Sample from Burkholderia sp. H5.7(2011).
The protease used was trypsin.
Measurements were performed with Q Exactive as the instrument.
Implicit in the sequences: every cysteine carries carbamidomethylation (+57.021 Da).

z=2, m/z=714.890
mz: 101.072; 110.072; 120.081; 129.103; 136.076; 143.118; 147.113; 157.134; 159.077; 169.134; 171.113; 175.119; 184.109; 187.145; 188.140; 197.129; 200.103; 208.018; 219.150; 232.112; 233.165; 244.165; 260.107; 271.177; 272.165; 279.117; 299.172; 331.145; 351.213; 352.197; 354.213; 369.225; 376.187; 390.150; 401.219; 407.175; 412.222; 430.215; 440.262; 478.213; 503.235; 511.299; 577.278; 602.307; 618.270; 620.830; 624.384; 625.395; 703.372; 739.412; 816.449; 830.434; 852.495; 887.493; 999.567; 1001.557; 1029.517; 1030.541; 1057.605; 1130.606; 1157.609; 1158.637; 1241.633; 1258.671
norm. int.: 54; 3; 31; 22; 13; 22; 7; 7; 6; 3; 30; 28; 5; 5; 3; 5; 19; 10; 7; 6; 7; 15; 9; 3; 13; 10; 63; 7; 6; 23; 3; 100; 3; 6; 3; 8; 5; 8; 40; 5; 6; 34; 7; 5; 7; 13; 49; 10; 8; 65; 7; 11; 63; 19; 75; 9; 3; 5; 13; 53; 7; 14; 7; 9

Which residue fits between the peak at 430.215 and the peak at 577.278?
Peak-to-peak difference 147.063; matches phenylalanine (F), residue mass 147.068.

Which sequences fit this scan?
1) VAQMFIDLAAPPR (0.99)

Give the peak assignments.
ion	m/z
y3+	369.23
y9+	999.57
y7+	739.41
b3+	299.17
y8+	852.50
imm(Q)	101.07
y10+	1130.61
y6+	624.38
y4+	440.26
y5+	511.30
imm(F)	120.08
b2+	171.11
y1+	175.12
y3-NH3+	352.20
a2+	143.12
AQ internal	200.10
y11-H2O++	620.83
MF internal	279.12
QM internal	260.11
y11+	1258.67
b4+	430.22
QMF internal	407.18
b11+	1157.61
b5+	577.28
AQM internal	331.15
y11-NH3+	1241.63
QM-CO internal	232.11
y3-H2O+	351.21
AQMF internal	478.21
FID internal	376.19
a3+	271.18

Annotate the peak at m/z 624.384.
At m/z 624.384 the ion is y6+, which denotes the last 6 residues (LAAPPR), charge 1+.